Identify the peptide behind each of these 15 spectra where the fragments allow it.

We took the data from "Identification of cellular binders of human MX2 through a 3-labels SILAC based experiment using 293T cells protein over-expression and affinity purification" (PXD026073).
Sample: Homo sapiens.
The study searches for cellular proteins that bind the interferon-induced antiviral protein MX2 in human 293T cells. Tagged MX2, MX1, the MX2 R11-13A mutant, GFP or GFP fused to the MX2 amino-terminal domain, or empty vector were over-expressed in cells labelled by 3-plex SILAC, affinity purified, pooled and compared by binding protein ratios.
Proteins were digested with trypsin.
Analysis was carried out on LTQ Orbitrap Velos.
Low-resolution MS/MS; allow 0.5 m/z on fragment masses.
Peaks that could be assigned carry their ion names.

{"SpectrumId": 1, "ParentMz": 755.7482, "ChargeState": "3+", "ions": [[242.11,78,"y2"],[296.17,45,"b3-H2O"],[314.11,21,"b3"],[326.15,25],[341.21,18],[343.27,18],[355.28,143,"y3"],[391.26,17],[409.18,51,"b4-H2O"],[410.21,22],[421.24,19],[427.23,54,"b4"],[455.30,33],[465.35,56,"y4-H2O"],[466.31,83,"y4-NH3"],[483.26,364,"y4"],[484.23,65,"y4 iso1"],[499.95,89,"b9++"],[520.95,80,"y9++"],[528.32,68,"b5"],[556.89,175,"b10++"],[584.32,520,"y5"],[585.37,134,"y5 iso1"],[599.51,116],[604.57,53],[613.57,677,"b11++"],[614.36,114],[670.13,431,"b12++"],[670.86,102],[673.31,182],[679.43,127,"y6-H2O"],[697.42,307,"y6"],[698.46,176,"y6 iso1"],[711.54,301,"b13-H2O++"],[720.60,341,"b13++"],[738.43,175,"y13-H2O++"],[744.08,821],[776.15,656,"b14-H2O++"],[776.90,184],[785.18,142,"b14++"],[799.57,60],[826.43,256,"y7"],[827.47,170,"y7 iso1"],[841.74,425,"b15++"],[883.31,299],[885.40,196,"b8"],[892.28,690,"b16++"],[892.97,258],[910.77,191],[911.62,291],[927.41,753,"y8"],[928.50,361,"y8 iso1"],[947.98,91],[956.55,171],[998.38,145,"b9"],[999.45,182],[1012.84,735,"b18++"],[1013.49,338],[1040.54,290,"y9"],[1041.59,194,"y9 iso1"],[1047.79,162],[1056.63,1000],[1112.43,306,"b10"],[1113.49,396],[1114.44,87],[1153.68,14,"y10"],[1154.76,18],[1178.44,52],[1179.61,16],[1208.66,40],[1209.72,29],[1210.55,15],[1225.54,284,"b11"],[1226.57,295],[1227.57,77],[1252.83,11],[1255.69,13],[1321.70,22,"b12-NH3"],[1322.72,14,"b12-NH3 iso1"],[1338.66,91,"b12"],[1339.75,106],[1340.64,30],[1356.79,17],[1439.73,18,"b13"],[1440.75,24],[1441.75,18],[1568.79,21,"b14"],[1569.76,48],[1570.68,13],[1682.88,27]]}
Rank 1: DPTLTDELLNILTELTQLSK(+8.01), very strong
PTMs: a heavy SILAC label on K20
Calculated monoisotopic mass: 2264.2243 Da
Precursor mass error: -0.7 ppm
Share of listed intensity explained: 63%
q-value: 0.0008

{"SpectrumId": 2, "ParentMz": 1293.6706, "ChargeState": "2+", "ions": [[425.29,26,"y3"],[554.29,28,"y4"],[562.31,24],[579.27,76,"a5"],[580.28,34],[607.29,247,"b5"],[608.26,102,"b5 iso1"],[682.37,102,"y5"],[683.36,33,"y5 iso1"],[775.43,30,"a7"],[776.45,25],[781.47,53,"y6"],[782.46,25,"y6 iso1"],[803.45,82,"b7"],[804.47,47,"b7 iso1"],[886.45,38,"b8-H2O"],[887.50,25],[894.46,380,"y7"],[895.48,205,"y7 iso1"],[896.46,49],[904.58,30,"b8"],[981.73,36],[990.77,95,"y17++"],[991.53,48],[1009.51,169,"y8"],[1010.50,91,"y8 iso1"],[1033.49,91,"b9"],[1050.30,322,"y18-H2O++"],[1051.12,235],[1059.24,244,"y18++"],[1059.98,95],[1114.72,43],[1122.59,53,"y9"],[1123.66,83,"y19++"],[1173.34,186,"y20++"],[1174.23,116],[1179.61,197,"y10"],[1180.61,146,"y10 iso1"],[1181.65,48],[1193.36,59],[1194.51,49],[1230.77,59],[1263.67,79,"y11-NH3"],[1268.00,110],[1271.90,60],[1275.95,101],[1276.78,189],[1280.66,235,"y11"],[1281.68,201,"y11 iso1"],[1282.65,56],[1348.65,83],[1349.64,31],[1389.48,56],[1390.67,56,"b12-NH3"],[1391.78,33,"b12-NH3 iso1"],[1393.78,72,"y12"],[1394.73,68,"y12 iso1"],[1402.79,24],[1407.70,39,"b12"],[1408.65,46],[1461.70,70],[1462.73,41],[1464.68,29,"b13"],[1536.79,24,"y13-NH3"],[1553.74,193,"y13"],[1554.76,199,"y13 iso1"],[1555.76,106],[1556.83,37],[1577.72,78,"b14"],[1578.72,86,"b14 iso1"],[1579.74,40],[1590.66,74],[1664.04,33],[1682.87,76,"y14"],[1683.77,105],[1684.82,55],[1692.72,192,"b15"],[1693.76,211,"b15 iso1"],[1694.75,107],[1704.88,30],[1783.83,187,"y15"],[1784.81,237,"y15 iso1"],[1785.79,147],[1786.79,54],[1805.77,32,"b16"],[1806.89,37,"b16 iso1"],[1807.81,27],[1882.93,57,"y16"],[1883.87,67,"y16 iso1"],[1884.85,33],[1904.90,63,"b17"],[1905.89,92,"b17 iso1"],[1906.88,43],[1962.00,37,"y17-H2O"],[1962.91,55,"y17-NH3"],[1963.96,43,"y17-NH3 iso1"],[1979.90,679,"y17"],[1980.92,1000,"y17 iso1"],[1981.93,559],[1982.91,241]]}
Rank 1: LQVEHPVTEC(+57.02)ITGLDLVQEMIR(+6.02), very strong
PTMs: carbamidomethylation on C10 and a heavy SILAC label on R22
Calculated monoisotopic mass: 2585.3289 Da
Precursor mass error: -0.9 ppm
Share of listed intensity explained: 69%
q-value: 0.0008

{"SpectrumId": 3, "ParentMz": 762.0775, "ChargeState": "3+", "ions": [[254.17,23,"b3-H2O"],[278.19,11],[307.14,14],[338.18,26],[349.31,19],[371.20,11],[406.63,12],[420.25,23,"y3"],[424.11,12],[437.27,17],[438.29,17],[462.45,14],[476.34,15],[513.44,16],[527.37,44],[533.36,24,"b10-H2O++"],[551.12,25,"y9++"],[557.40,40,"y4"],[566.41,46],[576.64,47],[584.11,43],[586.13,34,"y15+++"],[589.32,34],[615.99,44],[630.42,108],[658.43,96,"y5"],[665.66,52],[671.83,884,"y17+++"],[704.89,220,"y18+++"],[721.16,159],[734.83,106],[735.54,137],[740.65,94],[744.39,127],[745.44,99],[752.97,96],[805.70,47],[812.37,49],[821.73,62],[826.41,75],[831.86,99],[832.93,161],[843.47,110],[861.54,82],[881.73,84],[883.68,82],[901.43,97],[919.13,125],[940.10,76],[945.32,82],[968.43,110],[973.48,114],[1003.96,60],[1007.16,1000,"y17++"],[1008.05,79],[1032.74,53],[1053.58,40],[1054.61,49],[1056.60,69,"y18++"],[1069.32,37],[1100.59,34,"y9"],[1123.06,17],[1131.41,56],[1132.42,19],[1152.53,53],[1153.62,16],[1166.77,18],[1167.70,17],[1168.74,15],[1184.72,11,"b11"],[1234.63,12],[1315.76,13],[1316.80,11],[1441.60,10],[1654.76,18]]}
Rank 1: ATVPC(+57.02)LAEKLTSELITHIC(+57.02)K, moderate

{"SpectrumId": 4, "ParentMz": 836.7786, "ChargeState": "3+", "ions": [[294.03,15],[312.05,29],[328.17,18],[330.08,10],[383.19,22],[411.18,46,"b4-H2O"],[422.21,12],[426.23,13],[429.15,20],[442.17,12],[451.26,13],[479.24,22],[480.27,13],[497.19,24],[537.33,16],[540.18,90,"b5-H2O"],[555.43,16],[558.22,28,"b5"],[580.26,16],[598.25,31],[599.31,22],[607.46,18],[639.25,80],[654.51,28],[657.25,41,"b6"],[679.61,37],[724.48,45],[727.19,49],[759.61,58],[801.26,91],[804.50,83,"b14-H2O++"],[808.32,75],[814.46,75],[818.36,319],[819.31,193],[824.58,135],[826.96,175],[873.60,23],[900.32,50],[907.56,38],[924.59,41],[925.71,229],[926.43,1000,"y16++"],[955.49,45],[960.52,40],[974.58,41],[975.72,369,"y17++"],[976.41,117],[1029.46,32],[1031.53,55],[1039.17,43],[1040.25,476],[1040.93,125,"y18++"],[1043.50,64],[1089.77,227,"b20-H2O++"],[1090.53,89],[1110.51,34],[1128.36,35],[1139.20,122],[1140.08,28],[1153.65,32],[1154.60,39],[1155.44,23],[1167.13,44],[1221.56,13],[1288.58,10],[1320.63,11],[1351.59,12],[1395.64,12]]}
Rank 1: ETVVEVPQVTWEDIGGLEDVK(+4.03)R(+6.02), strong
PTMs: a SILAC label on K21 and a heavy SILAC label on R22
Calculated monoisotopic mass: 2507.3153 Da
Precursor mass error: -0.5 ppm
Share of listed intensity explained: 36%
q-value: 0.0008

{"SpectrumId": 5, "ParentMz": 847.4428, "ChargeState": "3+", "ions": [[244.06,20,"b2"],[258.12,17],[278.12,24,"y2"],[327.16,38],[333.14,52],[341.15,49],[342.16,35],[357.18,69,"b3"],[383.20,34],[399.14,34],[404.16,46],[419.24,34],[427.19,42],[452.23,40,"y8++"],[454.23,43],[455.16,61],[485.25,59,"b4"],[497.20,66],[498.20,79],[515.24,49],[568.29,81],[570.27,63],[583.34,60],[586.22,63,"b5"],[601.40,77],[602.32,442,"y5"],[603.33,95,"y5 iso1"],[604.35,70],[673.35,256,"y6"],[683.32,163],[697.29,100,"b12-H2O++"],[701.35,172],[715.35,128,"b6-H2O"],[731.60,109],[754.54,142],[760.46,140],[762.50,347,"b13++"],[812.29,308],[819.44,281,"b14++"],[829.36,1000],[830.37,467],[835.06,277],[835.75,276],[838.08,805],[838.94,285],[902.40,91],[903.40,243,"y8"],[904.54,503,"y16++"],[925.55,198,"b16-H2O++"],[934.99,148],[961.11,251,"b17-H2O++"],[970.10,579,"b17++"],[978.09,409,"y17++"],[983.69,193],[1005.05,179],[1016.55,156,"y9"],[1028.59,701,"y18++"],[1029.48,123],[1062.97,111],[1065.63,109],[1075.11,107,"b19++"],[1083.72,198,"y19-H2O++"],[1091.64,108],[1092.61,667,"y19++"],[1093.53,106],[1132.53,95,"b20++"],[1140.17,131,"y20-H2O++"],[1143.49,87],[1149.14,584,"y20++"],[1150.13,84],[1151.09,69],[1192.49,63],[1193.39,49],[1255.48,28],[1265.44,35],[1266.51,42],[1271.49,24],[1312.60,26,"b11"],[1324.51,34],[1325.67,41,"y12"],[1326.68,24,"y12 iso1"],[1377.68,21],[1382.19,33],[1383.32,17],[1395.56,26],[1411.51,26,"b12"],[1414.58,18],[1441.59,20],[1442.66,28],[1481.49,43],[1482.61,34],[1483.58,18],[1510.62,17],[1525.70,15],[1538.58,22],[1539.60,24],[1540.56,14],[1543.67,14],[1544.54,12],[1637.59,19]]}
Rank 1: DQLQTFSEEHPVLLTEAPLNPR(+6.02), very strong
PTMs: a heavy SILAC label on R22
Calculated monoisotopic mass: 2539.3014 Da
Precursor mass error: +2.0 ppm
Share of listed intensity explained: 49%
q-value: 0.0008

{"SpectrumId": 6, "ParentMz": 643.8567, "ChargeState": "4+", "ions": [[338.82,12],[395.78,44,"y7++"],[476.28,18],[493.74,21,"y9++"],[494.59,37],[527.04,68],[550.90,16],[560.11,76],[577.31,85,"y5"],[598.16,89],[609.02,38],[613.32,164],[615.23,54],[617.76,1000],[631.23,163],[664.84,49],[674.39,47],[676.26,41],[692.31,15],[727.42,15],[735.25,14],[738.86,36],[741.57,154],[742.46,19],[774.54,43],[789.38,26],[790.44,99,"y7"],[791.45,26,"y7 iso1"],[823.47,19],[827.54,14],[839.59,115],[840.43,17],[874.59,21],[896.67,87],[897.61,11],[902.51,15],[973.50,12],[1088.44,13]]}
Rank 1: VETGVLKPGM(+57.02)VVTFAPVNVTTEVK, very weak

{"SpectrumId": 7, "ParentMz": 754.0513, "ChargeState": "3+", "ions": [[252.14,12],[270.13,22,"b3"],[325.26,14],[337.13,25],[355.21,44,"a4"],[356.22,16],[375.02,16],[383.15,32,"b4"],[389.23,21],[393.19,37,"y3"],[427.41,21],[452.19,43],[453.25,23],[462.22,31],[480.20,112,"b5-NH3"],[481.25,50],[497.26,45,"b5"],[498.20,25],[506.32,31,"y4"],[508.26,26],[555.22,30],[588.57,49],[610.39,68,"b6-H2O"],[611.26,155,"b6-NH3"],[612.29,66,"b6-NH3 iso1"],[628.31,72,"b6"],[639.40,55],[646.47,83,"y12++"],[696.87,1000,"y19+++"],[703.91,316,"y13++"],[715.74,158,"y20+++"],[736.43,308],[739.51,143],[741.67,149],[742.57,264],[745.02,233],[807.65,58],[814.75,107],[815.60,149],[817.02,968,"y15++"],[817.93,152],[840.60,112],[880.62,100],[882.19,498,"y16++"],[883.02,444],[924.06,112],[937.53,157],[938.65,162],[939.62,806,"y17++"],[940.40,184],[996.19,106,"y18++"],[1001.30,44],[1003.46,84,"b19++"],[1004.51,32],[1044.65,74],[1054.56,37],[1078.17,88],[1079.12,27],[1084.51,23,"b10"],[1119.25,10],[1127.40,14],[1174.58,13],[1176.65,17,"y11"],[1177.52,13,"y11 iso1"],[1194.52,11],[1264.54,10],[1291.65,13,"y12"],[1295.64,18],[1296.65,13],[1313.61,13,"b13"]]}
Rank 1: DGPLNMILDDGGDLTNLIHTK(+8.01), very strong
PTMs: a heavy SILAC label on K21
Calculated monoisotopic mass: 2259.1296 Da
Precursor mass error: +1.1 ppm
Share of listed intensity explained: 57%
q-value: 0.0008

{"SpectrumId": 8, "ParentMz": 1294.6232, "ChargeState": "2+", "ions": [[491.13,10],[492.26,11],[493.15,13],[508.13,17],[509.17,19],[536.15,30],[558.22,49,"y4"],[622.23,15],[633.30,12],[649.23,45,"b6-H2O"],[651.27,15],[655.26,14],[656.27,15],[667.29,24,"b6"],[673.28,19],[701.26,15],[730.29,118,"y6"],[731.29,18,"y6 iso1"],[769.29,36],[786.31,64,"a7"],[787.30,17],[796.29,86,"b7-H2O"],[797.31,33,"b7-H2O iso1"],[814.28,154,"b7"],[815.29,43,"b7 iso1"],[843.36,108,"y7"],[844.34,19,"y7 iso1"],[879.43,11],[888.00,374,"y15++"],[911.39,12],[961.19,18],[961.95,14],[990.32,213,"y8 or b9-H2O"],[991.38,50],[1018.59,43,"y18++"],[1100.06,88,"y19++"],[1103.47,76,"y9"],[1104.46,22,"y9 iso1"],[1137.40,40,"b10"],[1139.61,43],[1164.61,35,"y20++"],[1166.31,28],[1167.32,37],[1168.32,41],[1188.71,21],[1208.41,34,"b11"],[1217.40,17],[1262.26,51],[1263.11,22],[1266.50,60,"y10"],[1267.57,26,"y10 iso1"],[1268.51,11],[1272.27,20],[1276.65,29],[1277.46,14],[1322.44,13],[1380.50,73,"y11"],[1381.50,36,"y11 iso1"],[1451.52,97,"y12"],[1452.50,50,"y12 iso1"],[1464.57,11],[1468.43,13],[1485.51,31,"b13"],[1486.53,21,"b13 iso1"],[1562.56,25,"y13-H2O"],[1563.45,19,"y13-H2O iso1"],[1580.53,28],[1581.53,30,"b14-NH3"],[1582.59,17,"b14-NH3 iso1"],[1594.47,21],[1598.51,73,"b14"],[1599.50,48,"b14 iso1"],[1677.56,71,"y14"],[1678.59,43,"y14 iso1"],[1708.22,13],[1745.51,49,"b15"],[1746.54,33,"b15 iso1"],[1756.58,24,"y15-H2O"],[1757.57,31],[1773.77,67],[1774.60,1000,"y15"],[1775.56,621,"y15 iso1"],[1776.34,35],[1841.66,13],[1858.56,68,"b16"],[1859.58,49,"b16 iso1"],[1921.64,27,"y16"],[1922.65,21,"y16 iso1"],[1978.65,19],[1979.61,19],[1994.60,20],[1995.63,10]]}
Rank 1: LFEYGGFPPEANYLFLGDYVDR(+6.02), very strong
PTMs: a heavy SILAC label on R22
Calculated monoisotopic mass: 2587.2367 Da
Precursor mass error: -1.9 ppm
Share of listed intensity explained: 81%
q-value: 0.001

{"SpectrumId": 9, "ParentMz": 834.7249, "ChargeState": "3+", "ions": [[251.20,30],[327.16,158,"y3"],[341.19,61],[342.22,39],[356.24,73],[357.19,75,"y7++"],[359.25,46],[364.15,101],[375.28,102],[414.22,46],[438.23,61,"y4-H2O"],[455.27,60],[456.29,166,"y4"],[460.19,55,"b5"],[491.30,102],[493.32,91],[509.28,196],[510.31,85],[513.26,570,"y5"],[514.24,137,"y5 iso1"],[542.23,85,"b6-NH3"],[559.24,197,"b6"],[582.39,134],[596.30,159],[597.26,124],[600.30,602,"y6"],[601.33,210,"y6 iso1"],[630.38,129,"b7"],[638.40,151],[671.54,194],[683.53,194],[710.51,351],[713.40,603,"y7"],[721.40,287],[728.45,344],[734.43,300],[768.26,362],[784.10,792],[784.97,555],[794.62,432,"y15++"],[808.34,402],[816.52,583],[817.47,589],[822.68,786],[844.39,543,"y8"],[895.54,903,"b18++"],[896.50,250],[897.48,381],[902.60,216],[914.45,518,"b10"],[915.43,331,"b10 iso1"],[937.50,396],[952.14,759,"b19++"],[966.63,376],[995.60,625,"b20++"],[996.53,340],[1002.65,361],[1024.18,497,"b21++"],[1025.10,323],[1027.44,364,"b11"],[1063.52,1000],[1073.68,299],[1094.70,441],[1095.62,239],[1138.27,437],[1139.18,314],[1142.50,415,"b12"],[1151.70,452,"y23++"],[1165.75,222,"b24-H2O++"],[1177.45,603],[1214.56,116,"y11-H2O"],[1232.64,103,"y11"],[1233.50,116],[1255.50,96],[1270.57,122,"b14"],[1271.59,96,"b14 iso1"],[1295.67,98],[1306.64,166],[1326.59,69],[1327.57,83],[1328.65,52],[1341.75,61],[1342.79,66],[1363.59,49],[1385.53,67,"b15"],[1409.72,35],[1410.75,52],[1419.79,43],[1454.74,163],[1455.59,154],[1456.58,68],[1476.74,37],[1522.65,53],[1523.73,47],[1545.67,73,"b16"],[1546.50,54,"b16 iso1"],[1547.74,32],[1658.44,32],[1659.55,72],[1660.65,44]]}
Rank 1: AEGSDVANAVLDGADC(+57.02)IMLSGETAK(+8.01), very strong
PTMs: carbamidomethylation on C16 and a heavy SILAC label on K25
Calculated monoisotopic mass: 2501.1505 Da
Precursor mass error: +0.9 ppm
Share of listed intensity explained: 39%
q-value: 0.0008

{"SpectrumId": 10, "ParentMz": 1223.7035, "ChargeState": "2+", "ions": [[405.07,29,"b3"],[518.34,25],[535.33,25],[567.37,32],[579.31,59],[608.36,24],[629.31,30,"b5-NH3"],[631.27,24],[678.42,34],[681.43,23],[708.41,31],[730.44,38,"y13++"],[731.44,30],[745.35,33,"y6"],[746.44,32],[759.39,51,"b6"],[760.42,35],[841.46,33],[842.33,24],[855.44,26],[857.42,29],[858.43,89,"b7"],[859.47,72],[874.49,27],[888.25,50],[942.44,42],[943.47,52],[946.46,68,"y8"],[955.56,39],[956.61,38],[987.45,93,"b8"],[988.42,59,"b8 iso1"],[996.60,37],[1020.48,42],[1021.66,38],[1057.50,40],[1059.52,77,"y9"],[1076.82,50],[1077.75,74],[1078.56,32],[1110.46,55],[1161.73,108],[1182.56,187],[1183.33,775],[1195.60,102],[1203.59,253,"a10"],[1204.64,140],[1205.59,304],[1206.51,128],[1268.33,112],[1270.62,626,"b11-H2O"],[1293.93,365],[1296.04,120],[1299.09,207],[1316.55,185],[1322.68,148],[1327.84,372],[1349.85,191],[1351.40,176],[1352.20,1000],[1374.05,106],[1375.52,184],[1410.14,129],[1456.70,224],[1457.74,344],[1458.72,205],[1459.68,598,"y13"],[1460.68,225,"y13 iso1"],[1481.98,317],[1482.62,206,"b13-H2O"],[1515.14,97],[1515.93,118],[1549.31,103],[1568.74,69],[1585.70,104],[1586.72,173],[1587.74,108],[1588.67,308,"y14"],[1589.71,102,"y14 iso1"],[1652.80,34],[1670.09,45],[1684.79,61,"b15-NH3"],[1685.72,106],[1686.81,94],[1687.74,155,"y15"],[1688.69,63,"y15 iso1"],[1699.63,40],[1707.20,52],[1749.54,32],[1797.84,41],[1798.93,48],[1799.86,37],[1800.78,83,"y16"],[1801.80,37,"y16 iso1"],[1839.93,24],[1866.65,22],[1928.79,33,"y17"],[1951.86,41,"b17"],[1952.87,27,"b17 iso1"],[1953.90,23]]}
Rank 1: YQLLQLVEPFGVISNHLILNK(+8.01), very strong
PTMs: a heavy SILAC label on K21
Calculated monoisotopic mass: 2445.3875 Da
Precursor mass error: +2.0 ppm
Share of listed intensity explained: 28%
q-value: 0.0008

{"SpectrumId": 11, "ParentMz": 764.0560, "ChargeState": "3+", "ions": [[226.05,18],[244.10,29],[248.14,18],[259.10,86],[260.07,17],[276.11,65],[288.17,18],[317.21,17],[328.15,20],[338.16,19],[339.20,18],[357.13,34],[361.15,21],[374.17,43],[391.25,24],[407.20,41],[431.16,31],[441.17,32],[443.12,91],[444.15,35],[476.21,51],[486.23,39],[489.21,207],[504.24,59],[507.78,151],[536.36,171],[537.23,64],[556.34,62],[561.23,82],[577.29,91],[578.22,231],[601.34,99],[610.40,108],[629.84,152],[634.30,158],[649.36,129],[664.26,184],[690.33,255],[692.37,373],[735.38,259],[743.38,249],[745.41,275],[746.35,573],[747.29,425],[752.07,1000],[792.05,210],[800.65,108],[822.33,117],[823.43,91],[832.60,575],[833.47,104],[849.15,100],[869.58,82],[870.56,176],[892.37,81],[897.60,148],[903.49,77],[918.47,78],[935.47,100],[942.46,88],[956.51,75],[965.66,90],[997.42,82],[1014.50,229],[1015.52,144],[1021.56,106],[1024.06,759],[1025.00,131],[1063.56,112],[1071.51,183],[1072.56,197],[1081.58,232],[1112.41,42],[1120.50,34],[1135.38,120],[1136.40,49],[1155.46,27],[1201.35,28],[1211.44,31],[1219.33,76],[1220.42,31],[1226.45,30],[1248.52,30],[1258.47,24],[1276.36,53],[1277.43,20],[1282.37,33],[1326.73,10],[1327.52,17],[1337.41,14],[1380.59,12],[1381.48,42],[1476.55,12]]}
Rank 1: no reliable match

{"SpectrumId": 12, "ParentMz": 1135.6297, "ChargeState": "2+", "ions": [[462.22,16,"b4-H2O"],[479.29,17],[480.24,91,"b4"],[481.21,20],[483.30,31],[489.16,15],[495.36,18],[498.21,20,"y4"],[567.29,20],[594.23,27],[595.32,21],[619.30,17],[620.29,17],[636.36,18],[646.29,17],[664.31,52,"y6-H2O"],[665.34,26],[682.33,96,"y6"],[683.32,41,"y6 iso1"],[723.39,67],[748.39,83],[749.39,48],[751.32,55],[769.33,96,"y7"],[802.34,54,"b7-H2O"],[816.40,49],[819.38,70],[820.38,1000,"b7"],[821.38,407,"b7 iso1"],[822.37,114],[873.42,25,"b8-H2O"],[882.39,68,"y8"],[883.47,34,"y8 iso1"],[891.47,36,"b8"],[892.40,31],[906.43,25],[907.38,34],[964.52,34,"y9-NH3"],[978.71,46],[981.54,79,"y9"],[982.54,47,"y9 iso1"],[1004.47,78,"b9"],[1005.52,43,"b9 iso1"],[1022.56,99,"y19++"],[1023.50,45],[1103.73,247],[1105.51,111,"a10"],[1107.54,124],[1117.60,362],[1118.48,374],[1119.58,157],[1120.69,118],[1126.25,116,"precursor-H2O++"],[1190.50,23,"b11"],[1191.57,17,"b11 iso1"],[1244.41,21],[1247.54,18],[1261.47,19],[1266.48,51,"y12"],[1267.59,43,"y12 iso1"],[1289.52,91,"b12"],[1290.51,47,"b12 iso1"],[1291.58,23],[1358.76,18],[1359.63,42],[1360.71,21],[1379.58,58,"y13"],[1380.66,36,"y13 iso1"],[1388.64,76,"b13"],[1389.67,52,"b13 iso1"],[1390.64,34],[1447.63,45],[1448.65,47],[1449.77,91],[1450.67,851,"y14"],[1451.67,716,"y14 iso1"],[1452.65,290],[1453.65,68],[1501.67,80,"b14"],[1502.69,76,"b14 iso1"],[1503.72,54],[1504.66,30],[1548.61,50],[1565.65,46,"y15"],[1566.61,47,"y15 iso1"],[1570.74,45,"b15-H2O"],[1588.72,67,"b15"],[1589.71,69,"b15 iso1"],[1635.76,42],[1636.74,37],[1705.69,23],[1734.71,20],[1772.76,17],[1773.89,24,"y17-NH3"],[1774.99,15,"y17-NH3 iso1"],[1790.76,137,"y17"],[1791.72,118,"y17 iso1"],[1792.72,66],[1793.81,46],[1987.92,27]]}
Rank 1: LLSR(+10.01)PQDALEGVVLSPSLEAR(+10.01), very strong
PTMs: a heavy SILAC label on R4 and a heavy SILAC label on R21
Calculated monoisotopic mass: 2269.2545 Da
Precursor mass error: -4.2 ppm
Share of listed intensity explained: 61%
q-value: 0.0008

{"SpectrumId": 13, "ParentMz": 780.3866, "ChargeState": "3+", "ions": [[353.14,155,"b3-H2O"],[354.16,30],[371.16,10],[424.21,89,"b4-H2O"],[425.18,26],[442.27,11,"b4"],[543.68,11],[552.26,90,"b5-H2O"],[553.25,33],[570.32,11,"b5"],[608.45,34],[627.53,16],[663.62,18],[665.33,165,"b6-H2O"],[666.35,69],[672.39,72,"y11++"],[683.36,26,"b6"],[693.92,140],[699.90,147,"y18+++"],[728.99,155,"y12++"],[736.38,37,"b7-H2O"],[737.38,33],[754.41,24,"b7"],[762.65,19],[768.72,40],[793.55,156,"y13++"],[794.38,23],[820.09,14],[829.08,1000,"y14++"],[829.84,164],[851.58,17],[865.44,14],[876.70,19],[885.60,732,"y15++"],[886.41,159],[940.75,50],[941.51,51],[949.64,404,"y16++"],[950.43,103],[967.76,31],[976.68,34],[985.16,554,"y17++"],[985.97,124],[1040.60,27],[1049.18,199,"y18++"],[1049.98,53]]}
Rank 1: ELQAQIAELQEDFESEK(+8.01)ASR(+10.01), very strong
PTMs: a heavy SILAC label on K17 and a heavy SILAC label on R20
Calculated monoisotopic mass: 2338.1408 Da
Precursor mass error: -1.2 ppm
Share of listed intensity explained: 75%
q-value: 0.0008

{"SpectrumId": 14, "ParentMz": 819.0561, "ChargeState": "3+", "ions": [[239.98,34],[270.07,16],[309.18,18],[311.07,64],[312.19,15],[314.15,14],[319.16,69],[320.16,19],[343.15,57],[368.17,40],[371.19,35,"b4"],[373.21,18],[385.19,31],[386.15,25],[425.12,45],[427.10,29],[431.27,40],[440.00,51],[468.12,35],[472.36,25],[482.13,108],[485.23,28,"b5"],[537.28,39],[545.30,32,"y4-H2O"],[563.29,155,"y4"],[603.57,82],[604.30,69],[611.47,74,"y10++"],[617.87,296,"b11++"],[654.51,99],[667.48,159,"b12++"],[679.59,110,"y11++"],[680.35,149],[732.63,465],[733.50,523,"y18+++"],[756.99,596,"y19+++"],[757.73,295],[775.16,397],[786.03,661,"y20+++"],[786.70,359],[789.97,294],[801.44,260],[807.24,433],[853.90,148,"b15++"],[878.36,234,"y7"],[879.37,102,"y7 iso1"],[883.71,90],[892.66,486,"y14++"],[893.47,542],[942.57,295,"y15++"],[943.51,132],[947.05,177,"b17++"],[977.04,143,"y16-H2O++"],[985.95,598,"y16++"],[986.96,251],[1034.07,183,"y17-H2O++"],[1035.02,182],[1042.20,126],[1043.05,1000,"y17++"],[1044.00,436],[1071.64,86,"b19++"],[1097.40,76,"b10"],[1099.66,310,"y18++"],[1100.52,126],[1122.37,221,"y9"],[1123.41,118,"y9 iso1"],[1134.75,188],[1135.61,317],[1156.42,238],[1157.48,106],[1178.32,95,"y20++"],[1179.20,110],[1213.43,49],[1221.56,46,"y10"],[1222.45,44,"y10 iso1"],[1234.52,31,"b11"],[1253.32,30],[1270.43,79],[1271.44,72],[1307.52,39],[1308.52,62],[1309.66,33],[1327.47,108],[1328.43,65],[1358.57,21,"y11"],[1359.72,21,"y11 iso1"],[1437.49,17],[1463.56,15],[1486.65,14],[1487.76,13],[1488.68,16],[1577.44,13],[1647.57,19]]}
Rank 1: VSALNSVHC(+57.02)EHVEDEGESR(+6.02)YK(+4.03), very strong
PTMs: carbamidomethylation on C9, a heavy SILAC label on R19 and a SILAC label on K21
Calculated monoisotopic mass: 2454.1479 Da
Precursor mass error: -0.6 ppm
Share of listed intensity explained: 50%
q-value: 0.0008

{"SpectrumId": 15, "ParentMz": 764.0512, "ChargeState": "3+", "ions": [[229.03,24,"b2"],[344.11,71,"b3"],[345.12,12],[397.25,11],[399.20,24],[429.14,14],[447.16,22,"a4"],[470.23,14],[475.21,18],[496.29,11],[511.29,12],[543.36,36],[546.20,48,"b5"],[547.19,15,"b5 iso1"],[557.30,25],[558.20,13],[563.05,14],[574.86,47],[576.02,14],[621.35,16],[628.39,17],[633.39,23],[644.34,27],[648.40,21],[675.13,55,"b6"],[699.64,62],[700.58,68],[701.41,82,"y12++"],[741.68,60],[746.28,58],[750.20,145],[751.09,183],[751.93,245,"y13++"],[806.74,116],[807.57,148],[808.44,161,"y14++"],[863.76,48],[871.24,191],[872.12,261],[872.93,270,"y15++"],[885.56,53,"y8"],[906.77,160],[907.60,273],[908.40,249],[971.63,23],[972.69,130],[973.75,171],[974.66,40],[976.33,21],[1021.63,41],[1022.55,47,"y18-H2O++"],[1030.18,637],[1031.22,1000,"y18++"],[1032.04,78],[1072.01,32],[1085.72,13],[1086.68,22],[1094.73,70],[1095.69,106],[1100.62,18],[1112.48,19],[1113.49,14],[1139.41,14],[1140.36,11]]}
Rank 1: VEDMAELTC(+57.02)LNEASVLHNLK(+4.03), very strong
PTMs: carbamidomethylation on C9 and a SILAC label on K20
Calculated monoisotopic mass: 2289.1283 Da
Precursor mass error: +1.5 ppm
Share of listed intensity explained: 35%
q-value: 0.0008